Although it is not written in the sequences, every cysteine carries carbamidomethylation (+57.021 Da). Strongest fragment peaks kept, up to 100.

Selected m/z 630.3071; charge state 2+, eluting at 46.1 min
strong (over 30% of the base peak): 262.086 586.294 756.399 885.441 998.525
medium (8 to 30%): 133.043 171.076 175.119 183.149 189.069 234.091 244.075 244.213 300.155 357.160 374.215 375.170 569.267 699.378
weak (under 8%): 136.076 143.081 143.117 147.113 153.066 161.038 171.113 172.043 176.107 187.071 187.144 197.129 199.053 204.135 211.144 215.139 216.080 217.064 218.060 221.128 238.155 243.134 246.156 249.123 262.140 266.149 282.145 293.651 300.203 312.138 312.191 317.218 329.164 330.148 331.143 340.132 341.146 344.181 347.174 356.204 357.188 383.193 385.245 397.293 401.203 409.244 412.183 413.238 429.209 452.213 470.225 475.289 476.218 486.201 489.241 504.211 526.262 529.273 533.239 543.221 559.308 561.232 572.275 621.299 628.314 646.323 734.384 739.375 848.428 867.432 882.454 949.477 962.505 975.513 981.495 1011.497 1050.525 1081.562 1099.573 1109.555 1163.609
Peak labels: 133.043 (a1+), 143.117 (int(GI-CO)), 171.113 (int(GI)), 175.119 (y1+), 183.149 (int(IP-CO)), 187.071 (int(EG)), 187.144 (int(TL-CO)), 197.129 (int(TL-H2O)), 211.144 (int(IP)), 215.139 (int(TL)), 234.091 (a2+), 243.134 (int(LE)), 244.075 (b2-H2O+), 246.156 (y2+), 262.086 (b2+), 282.145 (int(LEG-H2O)), 293.651 (y5++), 300.155 (int(LEG)), 341.146 (int(PDQ)), 344.181 (int(TLE)), 347.174 (a3+), 356.204 (y3-H2O+), 357.160 (b3-H2O+), 357.188 (y3-NH3+), 374.215 (y3+), 375.170 (b3+), 383.193 (int(GIPD)), 401.203 (int(TLEG)), 412.183 (int(PDQA)), 413.238 (int(LEGI)), 476.218 (a4+), 486.201 (b4-H2O+), 489.241 (y4+), 504.211 (b4+), 533.239 (a5+), 543.221 (b5-H2O+), 561.232 (b5+), 569.267 (y5-NH3+), 586.294 (y5+), 621.299 (precursor-H2O++), 699.378 (y6+), 739.375 (y7-NH3+), 756.399 (y7+), 867.432 (y8-H2O+), 885.441 (y8+), 981.495 (y9-NH3+), 998.525 (y9+), 1081.562 (y10-H2O+), 1099.573 (y10+)
Candidate peptides:
- CTLEGIPDQAR, 99%
PTMs: only the fixed ones; Theoretical neutral mass: 1258.5976 Da; Protein's organism: Entamoeba histolytica

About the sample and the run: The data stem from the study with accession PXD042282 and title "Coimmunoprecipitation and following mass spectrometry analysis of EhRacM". Sampled organism(s): Entamoeba histolytica HM-1:IMSS. Sample details: strain: HM-1:IMSS; material: trophozoites; genotype: empty vector (pEhEx-HA mock); treatment: DSP crosslinking; medium: BIS medium; extract: anti-HA co-immunoprecipitation eluate. Proteolytic enzyme: trypsin. MS/MS acquired on Orbitrap Fusion Lumos.